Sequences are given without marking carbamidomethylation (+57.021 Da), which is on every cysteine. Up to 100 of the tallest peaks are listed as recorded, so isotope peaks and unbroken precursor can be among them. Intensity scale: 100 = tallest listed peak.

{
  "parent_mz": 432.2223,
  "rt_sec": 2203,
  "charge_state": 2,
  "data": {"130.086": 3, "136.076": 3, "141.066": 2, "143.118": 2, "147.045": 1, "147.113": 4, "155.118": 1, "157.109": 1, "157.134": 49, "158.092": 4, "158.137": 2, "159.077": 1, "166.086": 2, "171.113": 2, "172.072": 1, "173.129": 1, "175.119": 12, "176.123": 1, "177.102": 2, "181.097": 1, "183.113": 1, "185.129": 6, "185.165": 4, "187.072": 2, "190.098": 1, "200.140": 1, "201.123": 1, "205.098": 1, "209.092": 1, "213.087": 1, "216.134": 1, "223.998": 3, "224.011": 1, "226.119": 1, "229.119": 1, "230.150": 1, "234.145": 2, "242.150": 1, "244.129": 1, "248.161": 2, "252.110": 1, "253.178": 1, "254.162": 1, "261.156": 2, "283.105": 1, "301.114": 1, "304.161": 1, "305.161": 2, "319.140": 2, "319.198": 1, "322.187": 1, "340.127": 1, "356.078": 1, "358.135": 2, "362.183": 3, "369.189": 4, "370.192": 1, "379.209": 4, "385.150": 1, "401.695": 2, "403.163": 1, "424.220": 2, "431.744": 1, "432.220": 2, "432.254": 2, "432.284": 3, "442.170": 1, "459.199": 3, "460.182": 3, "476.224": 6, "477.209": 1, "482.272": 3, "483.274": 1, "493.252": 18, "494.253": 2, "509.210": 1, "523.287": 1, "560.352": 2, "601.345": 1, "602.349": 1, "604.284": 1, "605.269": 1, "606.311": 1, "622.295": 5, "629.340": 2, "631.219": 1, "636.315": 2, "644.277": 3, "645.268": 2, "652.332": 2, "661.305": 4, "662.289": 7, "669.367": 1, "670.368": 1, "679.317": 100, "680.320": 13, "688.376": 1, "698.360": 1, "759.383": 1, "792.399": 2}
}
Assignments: 175.12 = y1 +R; 322.19 = y2 +F; 379.21 = y3 +G; 493.25 = y4 +N; 622.30 = y5 +E; 679.32 = y6 +G; 792.40 = y7 +I; 185.13 = b2 +AI; 242.15 = b3 +G; 157.11 = y1-H2O; 158.09 = y1-NH3; 305.16 = y2-NH3; 362.18 = y3-NH3; 476.22 = y4-NH3; 604.28 = y5-H2O; 605.27 = y5-NH3; 661.31 = y6-H2O; 662.29 = y6-NH3; 157.13 = a2; 432.22 = precursor++; 143.12 = int(IG-CO); 159.08 = int(GE-CO); 171.11 = int(IG); 172.07 = int(NG); 177.10 = int(GF-CO); 187.07 = int(GE); 205.10 = int(GF); 283.11 = int(GEN-H2O); 301.11 = int(GEN); 319.14 = int(NGF); 358.14 = int(GENG); 158.14 = a2 iso1; 176.12 = y1 iso1; 494.25 = y4 iso1; 680.32 = y6 iso1
Leading candidate: AIGENGFR
Confidence in the match: high, 99%
Modifications: none | Matched intensity: 74% | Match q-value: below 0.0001 | Species: Cajanus cajan | Precursor neutral mass: 862.430 Da | Order taken from the database: none

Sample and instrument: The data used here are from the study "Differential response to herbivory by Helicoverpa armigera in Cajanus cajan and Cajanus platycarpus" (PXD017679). Derived from Cajanus cajan. Sample details: material: leaf. Peptides were produced with trypsin as the protease. Acquisition was done on Q Exactive HF.